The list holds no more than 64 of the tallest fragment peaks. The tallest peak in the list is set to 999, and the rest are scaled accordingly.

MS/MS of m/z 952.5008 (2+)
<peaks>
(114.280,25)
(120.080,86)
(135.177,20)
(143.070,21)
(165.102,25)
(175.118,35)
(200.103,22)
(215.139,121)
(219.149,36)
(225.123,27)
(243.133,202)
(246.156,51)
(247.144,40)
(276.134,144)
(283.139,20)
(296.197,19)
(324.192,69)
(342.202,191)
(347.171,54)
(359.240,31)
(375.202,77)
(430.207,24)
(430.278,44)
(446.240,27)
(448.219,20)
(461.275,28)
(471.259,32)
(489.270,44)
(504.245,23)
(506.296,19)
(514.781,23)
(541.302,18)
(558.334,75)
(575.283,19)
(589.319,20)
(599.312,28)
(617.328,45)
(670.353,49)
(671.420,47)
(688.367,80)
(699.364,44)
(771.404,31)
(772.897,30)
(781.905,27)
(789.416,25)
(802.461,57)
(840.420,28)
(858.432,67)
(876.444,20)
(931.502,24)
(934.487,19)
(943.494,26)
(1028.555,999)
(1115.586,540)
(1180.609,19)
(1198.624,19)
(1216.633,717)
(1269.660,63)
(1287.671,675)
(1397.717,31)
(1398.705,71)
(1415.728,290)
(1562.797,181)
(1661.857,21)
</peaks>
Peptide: EIVFQATSPEMIQALAR - very high
Mods: none
Measured neutral mass: 1902.987 Da
Fragment matches:
1028.555,y9
1216.633,y11
1287.671,y12
1115.586,y10
1415.728,y13
243.133,b2
342.202,b3
1562.797,y14
276.134,internal FQ
215.139,a2
120.080,immonium F
688.367,b6
375.202,internal VFQ
558.334,y5
1398.705,y13-NH3
324.192,b3-H2O
858.432,b8-H2O
1269.660,y12-H2O
802.461,y7
347.171,internal FQA
246.156,y2
670.353,b6-H2O
671.420,y6
617.328,b5
489.270,b4
699.364,y13-H2O²⁺
430.278,y4
247.144,internal VF
219.149,internal VF-CO
175.118,y1
471.259,b4-H2O
359.240,y3
1397.717,y13-H2O
771.404,b7-H2O
772.897,y14-H2O²⁺
599.312,b5-H2O
461.275,a4
225.123,b2-H2O
446.240,internal VFQA
781.905,y14²⁺
943.494,parent-H2O²⁺
789.416,b7
931.502,y8
514.781,y9²⁺
200.103,internal QA
1661.857,y15
876.444,b8
448.219,internal FQAT
1198.624,y11-H2O

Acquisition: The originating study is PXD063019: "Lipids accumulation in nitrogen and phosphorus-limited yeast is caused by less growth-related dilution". The study's record names Yarrowia lipolytica and Rhodotorula toruloides. Sample details: strain: IFO0880; material: cells; method: label-free data-dependent acquisition, Orbitrap Fusion Lumos. Digestion enzyme: trypsin. The spectra were recorded with HCD fragmentation.